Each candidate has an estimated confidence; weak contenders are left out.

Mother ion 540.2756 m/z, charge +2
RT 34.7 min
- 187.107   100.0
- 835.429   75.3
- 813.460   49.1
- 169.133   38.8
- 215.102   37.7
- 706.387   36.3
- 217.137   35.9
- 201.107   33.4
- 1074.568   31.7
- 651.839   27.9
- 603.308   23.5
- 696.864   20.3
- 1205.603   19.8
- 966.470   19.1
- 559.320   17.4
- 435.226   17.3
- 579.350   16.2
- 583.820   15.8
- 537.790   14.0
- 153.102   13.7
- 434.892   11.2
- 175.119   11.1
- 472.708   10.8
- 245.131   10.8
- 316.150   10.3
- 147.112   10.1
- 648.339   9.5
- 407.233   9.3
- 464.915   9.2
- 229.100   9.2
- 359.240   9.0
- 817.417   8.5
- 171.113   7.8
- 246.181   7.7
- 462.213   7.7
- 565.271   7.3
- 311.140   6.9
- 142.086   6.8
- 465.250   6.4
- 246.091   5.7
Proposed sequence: LMEFAEALR, fairly high, 90%
PTMs: none; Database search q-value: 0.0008; Observed mass: 1078.537 Da; Order taken from the database: A5-E6, A7-L8
Fragment matches: 175.119 (y1), 359.240 (y3), 559.320 (y5), 706.387 (y6), 835.429 (y7), 966.470 (y8), 245.131 (b2), 817.417 (y7-H2O), 217.137 (a2)

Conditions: The sample was sourced from Arabidopsis thaliana. Sample details: strain: PSB-D; material: cell suspension culture. Protein cleavage by trypsin. For these measurements the instrument was Q Exactive.